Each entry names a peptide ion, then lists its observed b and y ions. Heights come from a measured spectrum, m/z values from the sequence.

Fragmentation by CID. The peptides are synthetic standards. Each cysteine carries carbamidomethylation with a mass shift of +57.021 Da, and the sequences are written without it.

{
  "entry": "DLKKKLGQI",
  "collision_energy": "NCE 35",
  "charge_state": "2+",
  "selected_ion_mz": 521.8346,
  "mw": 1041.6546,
  "peaks": {"229.118": [74, "b2"], "243.158": [69, "b4 2+"], "260.160": [69, "y2"], "279.684": [12, "y5 2+"], "307.205": [38, "b5 2+"], "317.182": [22, "y3"], "357.213": [72, "b3"], "363.747": [45, "b6 2+"], "392.258": [37, "b7 2+"], "407.779": [174, "y7 2+"], "430.266": [72, "y4"], "456.287": [999, "b8 2+"], "464.321": [708, "y8 2+"], "485.308": [232, "b4"], "558.361": [90, "y5"], "613.403": [48, "b5"], "686.456": [199, "y6"], "726.487": [133, "b6"], "783.509": [106, "b7"], "814.551": [46, "y7"], "911.567": [332, "b8"], "927.635": [3, "y8"]}
}

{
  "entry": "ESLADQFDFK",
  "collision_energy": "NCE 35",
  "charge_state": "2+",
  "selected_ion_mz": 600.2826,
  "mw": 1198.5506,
  "peaks": {"217.082": [38, "b2"], "294.181": [438, "y2"], "330.166": [55, "b3"], "342.671": [10, "y5 2+"], "400.185": [15, "y6 2+"], "401.203": [84, "b4"], "409.208": [398, "y3"], "435.703": [84, "y7 2+"], "492.245": [301, "y8 2+"], "516.230": [52, "b5"], "535.761": [66, "y9 2+"], "556.277": [554, "y4"], "644.289": [17, "b6"], "684.335": [419, "y5"], "791.357": [43, "b7"], "799.362": [999, "y6"], "870.399": [484, "y7"], "906.384": [183, "b8"], "983.483": [132, "y8"], "1053.452": [78, "b9"], "1070.515": [20, "y9"]}
}

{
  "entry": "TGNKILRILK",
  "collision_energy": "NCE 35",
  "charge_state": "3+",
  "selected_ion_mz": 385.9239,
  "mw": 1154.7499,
  "peaks": {"130.602": [143, "y2 2+"], "147.113": [125, "y1"], "159.076": [97, "b2"], "257.653": [10, "b5 2+"], "260.197": [2, "y2"], "373.281": [19, "y3"], "514.298": [999, "b5"], "627.382": [84, "b6"], "642.466": [177, "y5"], "755.550": [128, "y6"], "783.484": [29, "b7"], "883.645": [4, "y7"], "896.568": [22, "b8"]}
}

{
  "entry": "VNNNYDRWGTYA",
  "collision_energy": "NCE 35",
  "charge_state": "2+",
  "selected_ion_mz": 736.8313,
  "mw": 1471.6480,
  "peaks": {"214.119": [16, "b2"], "253.118": [332, "y2"], "328.162": [34, "b3"], "354.166": [59, "y3"], "377.188": [16, "y6 2+"], "411.187": [77, "y4"], "442.204": [76, "b4"], "516.233": [13, "y8 2+"], "531.741": [17, "b8 2+"], "560.252": [62, "b9 2+"], "573.254": [13, "y9 2+"], "597.267": [392, "y5"], "605.268": [182, "b5"], "610.776": [342, "b10 2+"], "630.276": [127, "y10 2+"], "687.297": [145, "y11 2+"], "692.307": [999, "b11 2+"], "720.295": [307, "b6"], "753.368": [226, "y6"], "868.395": [291, "y7"], "876.396": [358, "b7"], "1031.458": [202, "y8"], "1062.475": [504, "b8"], "1119.497": [205, "b9"], "1145.501": [103, "y9"], "1220.544": [670, "b10"], "1259.544": [143, "y10"], "1373.587": [8, "y11"], "1383.608": [15, "b11"]}
}

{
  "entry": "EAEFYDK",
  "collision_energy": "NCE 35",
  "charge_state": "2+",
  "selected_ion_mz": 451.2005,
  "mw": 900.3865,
  "peaks": {"147.113": [42, "y1"], "201.087": [10, "b2"], "262.140": [693, "y2"], "330.130": [7, "b3"], "351.161": [116, "y5 2+"], "386.679": [3, "y6 2+"], "425.203": [999, "y3"], "477.198": [5, "b4"], "572.271": [784, "y4"], "640.261": [2, "b5"], "701.314": [95, "y5"], "755.288": [2, "b6"], "772.351": [2, "y6"]}
}

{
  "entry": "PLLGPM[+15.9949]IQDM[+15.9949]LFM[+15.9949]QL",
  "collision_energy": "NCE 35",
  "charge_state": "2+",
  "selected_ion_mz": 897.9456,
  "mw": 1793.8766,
  "peaks": {"260.160": [25, "y2"], "324.228": [133, "b3"], "381.250": [37, "b4"], "407.196": [264, "y3"], "478.302": [146, "b5"], "554.264": [314, "y4"], "625.338": [193, "b6"], "667.348": [399, "y5"], "738.422": [999, "b7"], "814.384": [126, "y6"], "866.480": [797, "b8"], "929.411": [303, "y7"], "981.507": [100, "b9"], "1057.469": [271, "y8"], "1128.543": [210, "b10"], "1170.553": [77, "y9"], "1241.627": [401, "b11"], "1317.589": [4, "y10"], "1388.695": [682, "b12"], "1414.641": [42, "y11"], "1471.663": [329, "y12"], "1535.731": [348, "b13"], "1663.789": [5, "b14"]}
}

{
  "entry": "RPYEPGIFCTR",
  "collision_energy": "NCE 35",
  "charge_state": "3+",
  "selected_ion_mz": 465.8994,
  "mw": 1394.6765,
  "peaks": {"138.587": [1, "y2 2+"], "175.119": [36, "y1"], "209.116": [11, "b3 2+"], "218.602": [12, "y3 2+"], "254.161": [26, "b2"], "273.637": [8, "b4 2+"], "276.167": [255, "y2"], "292.136": [293, "y4 2+"], "322.164": [14, "b5 2+"], "348.679": [101, "y5 2+"], "377.189": [12, "y6 2+"], "407.216": [999, "b7 2+"], "417.224": [23, "b3"], "425.716": [175, "y7 2+"], "436.197": [125, "y3"], "480.751": [175, "b8 2+"], "490.237": [6, "y8 2+"], "546.267": [117, "b4"], "560.766": [39, "b9 2+"], "571.769": [17, "y9 2+"], "583.266": [697, "y4"], "620.295": [2, "y10 2+"], "643.320": [21, "b5"], "696.350": [18, "y5"], "700.341": [170, "b6"], "753.371": [11, "y6"], "813.425": [132, "b7"], "850.424": [8, "y7"], "960.494": [1, "b8"]}
}

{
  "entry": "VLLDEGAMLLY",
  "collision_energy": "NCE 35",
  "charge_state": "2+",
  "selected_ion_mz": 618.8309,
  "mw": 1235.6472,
  "peaks": {"182.081": [236, "y1"], "213.160": [35, "b2"], "295.165": [242, "y2"], "326.244": [39, "b3"], "408.249": [117, "y3"], "441.271": [56, "b4"], "539.290": [140, "y4"], "570.313": [319, "b5"], "610.327": [999, "y5"], "667.348": [138, "y6"], "698.372": [159, "b7"], "796.391": [98, "y7"], "829.412": [136, "b8"], "911.418": [32, "y8"], "942.496": [421, "b9"], "1024.502": [27, "y9"], "1055.581": [680, "b10"]}
}

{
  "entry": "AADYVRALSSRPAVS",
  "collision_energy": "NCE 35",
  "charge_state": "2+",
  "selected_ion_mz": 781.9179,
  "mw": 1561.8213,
  "peaks": {"258.108": [14, "b3"], "276.155": [1, "y3"], "352.190": [1, "y7 2+"], "373.208": [23, "y4"], "374.193": [5, "b7 2+"], "421.172": [16, "b4"], "444.251": [4, "y9 2+"], "474.251": [7, "b9 2+"], "520.240": [18, "b5"], "522.301": [12, "y10 2+"], "529.309": [16, "y5"], "571.836": [13, "y11 2+"], "595.817": [241, "b11 2+"], "616.341": [33, "y6"], "644.344": [53, "b12 2+"], "653.367": [999, "y12 2+"], "676.341": [94, "b6"], "679.862": [127, "b13 2+"], "703.373": [88, "y7"], "710.881": [69, "y13 2+"], "729.397": [192, "b14 2+"], "746.399": [18, "y14 2+"], "747.378": [22, "b7"], "816.457": [68, "y8"], "860.462": [61, "b8"], "887.495": [146, "y9"], "947.495": [27, "b9"], "1034.526": [25, "b10"], "1043.596": [5, "y10"], "1142.664": [1, "y11"], "1190.628": [19, "b11"], "1287.680": [1, "b12"], "1305.727": [1, "y12"], "1358.718": [3, "b13"], "1457.786": [1, "b14"]}
}

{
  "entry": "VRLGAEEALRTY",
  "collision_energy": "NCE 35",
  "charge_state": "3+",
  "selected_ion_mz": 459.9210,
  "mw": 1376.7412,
  "peaks": {"182.081": [79, "y1"], "185.134": [6, "b3 2+"], "249.163": [19, "b5 2+"], "256.177": [44, "b2"], "276.661": [46, "y4 2+"], "283.129": [161, "y2"], "312.179": [178, "y5 2+"], "313.685": [174, "b6 2+"], "369.261": [88, "b3"], "376.701": [89, "y6 2+"], "378.206": [389, "b7 2+"], "413.725": [999, "b8 2+"], "426.282": [20, "b4"], "439.230": [301, "y3"], "441.222": [38, "y7 2+"], "470.267": [113, "b9 2+"], "497.319": [64, "b5"], "505.251": [1, "y9 2+"], "548.317": [431, "b10 2+"], "552.314": [695, "y4"], "561.793": [20, "y10 2+"], "598.841": [335, "b11 2+"], "623.351": [332, "y5"], "626.362": [165, "b6"], "639.844": [5, "y11 2+"], "752.394": [71, "y6"], "755.405": [122, "b7"], "826.442": [49, "b8"]}
}

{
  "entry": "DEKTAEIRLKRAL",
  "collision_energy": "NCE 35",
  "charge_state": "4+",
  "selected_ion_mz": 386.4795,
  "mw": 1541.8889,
  "peaks": {"132.102": [13, "y1"], "163.117": [3, "y4 3+"], "180.124": [1, "y3 2+"], "187.090": [13, "b3 2+"], "200.811": [15, "y5 3+"], "203.139": [33, "y2"], "237.613": [16, "b4 2+"], "244.171": [5, "y4 2+"], "245.077": [93, "b2"], "252.845": [34, "y6 3+"], "273.132": [23, "b5 2+"], "290.540": [999, "y7 3+"], "315.166": [15, "b8 3+"], "333.554": [67, "y8 3+"], "337.653": [35, "b6 2+"], "352.861": [17, "b9 3+"], "359.240": [59, "y3"], "373.172": [161, "b3"], "378.764": [125, "y6 2+"], "390.915": [82, "y10 3+"], "394.195": [10, "b7 2+"], "395.559": [3, "b10 3+"], "433.614": [933, "y11 3+"], "435.306": [389, "y7 2+"], "471.272": [229, "b12 3+"], "472.246": [48, "b8 2+"], "474.219": [48, "b4"], "476.628": [187, "y12 3+"], "487.335": [5, "y4"], "499.827": [731, "y8 2+"], "535.346": [217, "y9 2+"], "545.257": [34, "b5"], "585.870": [148, "y10 2+"], "600.419": [5, "y5"], "649.917": [21, "y11 2+"], "670.886": [1, "b11 2+"], "674.299": [79, "b6"], "756.520": [1, "y6"]}
}